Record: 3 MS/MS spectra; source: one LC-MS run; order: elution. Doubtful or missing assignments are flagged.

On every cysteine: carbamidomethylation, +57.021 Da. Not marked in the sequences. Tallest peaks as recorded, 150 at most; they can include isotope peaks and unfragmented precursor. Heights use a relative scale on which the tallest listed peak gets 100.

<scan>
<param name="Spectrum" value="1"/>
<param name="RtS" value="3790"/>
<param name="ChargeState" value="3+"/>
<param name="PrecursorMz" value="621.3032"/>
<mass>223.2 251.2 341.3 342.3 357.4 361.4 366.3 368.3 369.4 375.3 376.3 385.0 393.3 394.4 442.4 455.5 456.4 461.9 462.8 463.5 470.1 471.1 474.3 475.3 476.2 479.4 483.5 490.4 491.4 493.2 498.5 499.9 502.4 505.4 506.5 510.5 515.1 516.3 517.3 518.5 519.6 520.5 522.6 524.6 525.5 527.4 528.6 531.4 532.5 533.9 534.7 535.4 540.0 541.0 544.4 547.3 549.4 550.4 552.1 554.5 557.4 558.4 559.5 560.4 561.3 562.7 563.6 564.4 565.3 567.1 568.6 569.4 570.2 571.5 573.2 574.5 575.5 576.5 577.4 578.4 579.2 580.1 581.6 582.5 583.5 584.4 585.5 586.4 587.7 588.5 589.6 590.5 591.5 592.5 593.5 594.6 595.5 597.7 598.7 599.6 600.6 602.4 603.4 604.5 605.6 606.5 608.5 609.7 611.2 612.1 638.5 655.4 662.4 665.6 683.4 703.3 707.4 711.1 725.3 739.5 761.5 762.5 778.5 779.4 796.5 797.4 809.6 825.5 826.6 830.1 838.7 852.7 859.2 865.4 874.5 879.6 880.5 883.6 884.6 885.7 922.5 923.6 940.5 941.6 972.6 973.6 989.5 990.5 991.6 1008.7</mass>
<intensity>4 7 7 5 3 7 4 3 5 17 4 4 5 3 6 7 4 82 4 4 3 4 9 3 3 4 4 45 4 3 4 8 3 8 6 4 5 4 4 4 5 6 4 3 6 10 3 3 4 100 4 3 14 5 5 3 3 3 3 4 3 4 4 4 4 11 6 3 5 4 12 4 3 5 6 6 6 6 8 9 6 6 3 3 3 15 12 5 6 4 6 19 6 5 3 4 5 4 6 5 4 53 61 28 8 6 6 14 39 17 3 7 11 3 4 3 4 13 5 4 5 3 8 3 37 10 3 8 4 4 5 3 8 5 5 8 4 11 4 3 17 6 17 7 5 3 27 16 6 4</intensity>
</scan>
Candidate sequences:
- TGP[Oxidation]P[Oxidation]GPSGISGPP[Oxidation]GPP[Oxidation]GP[Oxidation]AGK, probability 25%
- TGP[Oxidation]P[Oxidation]GPSGISGPP[Oxidation]GP[Oxidation]P[Oxidation]GPAGK, probability 5%
Fragment matches (first sequence): 461.9 [y10(2+)] | 490.4 [y11(2+)] | 533.9 [y12(2+)] | 558.4 [y6] | 590.5 [y13(2+)] | 662.4 [y15(2+)] | 683.4 [b8] | 711.1 [y16(2+)] | 778.5 [b9-18] | 779.4 [b9-18 isotope] | 796.5 [b9] | 797.4 [b9 isotope] | 825.5 [y9] | 826.6 [y9 isotope] | 883.6 [b10] | 884.6 [b10 isotope] | 922.5 [y10] | 923.6 [y10 isotope] | 940.5 [b11] | 941.6 [b11 isotope]

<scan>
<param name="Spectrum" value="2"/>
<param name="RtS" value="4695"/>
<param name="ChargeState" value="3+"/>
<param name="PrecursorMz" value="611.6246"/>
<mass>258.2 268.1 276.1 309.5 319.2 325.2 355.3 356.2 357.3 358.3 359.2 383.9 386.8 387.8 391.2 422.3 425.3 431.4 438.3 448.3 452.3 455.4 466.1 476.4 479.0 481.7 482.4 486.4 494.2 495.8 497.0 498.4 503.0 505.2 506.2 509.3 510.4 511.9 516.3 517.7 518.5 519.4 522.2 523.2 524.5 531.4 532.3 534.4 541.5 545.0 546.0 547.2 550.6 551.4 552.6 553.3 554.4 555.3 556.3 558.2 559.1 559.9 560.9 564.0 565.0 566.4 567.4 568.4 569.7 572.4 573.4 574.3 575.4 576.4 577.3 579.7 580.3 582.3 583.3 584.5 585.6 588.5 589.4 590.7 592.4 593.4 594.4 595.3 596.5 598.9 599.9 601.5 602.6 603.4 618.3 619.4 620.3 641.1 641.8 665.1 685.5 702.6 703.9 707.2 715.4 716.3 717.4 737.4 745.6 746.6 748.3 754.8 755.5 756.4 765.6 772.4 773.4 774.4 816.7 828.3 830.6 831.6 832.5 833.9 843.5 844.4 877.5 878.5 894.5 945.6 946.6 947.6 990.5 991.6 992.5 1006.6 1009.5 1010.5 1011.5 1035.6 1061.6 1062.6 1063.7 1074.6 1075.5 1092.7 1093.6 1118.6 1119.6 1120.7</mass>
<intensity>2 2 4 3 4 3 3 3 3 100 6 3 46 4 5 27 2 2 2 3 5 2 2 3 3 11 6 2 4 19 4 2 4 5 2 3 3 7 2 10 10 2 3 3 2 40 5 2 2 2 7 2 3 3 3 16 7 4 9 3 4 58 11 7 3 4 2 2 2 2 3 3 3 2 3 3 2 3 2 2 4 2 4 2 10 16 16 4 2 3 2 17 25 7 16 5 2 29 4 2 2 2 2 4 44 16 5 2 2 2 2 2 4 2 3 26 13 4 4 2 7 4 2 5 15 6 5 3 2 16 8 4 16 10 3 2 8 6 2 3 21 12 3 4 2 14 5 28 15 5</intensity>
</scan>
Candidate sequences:
- GPP[Oxidation]GPMGPP[Oxidation]GLAGPP[Oxidation]GESGR, probability 55%
- GP[Oxidation]PGPMGPP[Oxidation]GLAGPP[Oxidation]GESGR, probability 5%
- GPPGPM[Oxidation]GPP[Oxidation]GLAGPP[Oxidation]GESGR, probability 5%
Fragment matches (first sequence): 319.2 [y3] | 325.2 [b4] | 358.3 [y7(2+)] | 386.8 [y8(2+)] | 422.3 [b5 or y9(2+)] | 448.3 [y4] | 495.8 [b11(2+)] | 505.2 [y5] | 506.2 [y5 isotope] | 531.4 [b12(2+)] | 553.3 [b6] | 554.4 [b6 isotope] | 559.9 [b13(2+)] | 618.3 [y6] | 619.4 [y6 isotope] | 641.1 [y14(2+)] | 715.4 [y7] | 716.3 [y7 isotope] | 772.4 [y8] | 773.4 [y8 isotope] | 843.5 [y9] | 844.4 [y9 isotope] | 877.5 [b10] | 878.5 [b10 isotope] | 990.5 [b11] | 991.6 [b11 isotope] | 1061.6 [b12] | 1062.6 [b12 isotope] | 1118.6 [b13] | 1119.6 [b13 isotope]

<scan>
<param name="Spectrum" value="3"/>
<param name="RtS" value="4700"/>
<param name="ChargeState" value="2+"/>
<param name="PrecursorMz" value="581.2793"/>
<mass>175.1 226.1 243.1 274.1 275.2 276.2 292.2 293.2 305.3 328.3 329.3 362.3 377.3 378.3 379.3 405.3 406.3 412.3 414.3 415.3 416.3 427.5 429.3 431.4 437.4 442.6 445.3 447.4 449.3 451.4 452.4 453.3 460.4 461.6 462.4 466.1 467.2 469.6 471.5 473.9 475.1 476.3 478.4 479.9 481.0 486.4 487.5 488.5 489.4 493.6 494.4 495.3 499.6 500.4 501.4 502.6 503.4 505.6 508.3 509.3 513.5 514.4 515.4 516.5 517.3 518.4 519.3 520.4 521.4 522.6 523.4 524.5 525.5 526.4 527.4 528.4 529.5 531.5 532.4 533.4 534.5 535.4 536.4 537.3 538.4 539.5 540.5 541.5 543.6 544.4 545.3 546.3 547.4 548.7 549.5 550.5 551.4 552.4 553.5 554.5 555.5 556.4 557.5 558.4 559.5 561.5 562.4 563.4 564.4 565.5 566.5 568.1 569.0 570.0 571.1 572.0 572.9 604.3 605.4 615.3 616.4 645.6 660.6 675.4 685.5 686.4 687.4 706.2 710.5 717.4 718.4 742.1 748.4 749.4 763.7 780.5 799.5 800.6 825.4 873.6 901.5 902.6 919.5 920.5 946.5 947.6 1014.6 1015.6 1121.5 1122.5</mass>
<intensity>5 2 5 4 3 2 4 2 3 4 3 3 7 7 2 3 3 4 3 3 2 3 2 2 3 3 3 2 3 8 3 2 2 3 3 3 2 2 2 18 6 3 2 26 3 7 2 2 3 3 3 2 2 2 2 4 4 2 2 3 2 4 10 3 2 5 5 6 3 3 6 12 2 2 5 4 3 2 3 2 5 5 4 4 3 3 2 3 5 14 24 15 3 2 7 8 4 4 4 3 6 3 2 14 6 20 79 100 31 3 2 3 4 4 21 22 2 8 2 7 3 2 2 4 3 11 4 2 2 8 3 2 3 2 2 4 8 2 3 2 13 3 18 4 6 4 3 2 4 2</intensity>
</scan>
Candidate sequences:
- NQW[Oxidation]IDNVEK, probability 30%
Fragment matches: 226.1 [b2-17] | 243.1 [b2] | 445.3 [b3] | 489.4 [y4] | 515.4 [y8-18(2+)] | 524.5 [y8(2+)] | 558.4 [b4] | 559.5 [b4 isotope] | 604.3 [y5] | 605.4 [y5 isotope] | 717.4 [y6] | 718.4 [y6 isotope] | 901.5 [y7-18] | 919.5 [y7] | 920.5 [y7 isotope]

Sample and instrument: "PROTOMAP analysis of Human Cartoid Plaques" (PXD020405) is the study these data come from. Sample organism: Homo sapiens. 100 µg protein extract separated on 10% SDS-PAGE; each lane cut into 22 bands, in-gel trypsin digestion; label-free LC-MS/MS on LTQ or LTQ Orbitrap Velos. Conditions of this sample: material: carotid atherosclerotic plaque tissue; clinical group: carotid atherosclerosis; method: SDS-PAGE in-gel tryptic digest, label-free LC-MS/MS; fraction: gel band 4. Digestion was done with trypsin. Fragmentation mode: CID. MS2 resolution: low (0.5 m/z tolerance).